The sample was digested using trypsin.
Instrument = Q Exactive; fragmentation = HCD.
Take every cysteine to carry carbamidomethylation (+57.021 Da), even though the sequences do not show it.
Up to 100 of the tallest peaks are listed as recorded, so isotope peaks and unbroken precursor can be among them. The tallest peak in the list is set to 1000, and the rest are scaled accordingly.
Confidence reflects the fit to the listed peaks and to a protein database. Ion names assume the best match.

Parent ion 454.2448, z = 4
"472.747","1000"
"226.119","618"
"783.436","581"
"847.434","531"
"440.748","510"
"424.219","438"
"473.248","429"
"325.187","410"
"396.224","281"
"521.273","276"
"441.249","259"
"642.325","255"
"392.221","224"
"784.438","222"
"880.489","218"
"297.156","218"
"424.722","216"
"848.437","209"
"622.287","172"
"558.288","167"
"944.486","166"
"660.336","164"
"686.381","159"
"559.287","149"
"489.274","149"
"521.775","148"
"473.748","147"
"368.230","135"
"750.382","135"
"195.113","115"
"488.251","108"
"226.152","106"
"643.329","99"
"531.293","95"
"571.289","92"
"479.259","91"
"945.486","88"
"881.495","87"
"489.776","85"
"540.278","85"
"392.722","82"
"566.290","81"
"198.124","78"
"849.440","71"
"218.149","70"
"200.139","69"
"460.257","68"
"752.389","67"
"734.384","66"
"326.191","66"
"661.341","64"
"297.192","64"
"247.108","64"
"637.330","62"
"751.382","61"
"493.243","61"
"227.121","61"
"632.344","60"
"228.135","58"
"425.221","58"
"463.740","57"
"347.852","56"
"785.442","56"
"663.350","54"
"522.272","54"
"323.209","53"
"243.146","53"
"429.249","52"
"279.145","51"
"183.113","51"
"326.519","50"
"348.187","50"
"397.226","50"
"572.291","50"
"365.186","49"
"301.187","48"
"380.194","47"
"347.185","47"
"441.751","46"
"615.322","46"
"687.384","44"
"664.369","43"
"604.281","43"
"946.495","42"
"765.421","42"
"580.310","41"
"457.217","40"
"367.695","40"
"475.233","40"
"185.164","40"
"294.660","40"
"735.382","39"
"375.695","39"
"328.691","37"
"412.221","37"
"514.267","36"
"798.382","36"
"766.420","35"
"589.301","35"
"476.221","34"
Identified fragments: 218.149 y2 +AK, 365.186 y3 +M(+15.99), 493.243 y4 +Q, 622.287 y5 +E, 750.382 y6 +K, 375.695 y6 2+, 847.434 y7 +P, 424.219 y7 2+, 944.486 y8 +P, 472.747 y8 2+, 521.273 y9 2+ +P, 347.852 y9 3+, 412.221 y14 4+, 297.156 b3 +APQ, 396.224 b4 +V, 660.336 b6 +YT, 200.139 y2-H2O, 301.187 y3-CH4SO, 475.233 y4-H2O, 476.221 y4-NH3, 558.288 y5-CH4SO, 604.281 y5-H2O, 686.381 y6-CH4SO, 783.436 y7-CH4SO, 392.221 y7-CH4SO 2+, 880.489 y8-CH4SO, 440.748 y8-CH4SO 2+, 463.740 y8-H2O 2+, 489.274 y9-CH4SO 2+, 279.145 b3-H2O, 642.325 b6-H2O, 368.230 a4, 632.344 a6, 323.209 internal PPK, 325.187 internal PQV, 488.251 internal PQVY, 580.310 internal PPKEQ, 589.301 internal PQVYT, 326.191 internal PQV M+1, 348.187 y9 3+ M+1, 392.722 y7-CH4SO 2+ M+1, 397.226 b4 M+1, 424.722 y7 2+ M+1, 425.221 y7 2+ M+2, 441.249 y8-CH4SO 2+ M+1, 441.751 y8-CH4SO 2+ M+2, 473.248 y8 2+ M+1, 473.748 y8 2+ M+2, 489.776 y9-CH4SO 2+ M+1, 521.775 y9 2+ M+1, 522.272 y9 2+ M+2, 643.329 b6-H2O M+1, 661.341 b6 M+1, 687.384 y6-CH4SO M+1, 751.382 y6 M+1, 784.438 y7-CH4SO M+1, 785.442 y7-CH4SO M+2, 848.437 y7 M+1, 849.440 y7 M+2, 881.495 y8-CH4SO M+1, 945.486 y8 M+1, 946.495 y8 M+2
Top hit: APQVYTIPPPKEQM(+15.99)AK
Confidence in the match: near certain, 99%
Runners-up: none found
PTMs: oxidation on M14
Monoisotopic mass: 1812.9444 Da
Matched intensity: 77%
Bonds covered: 12 of 15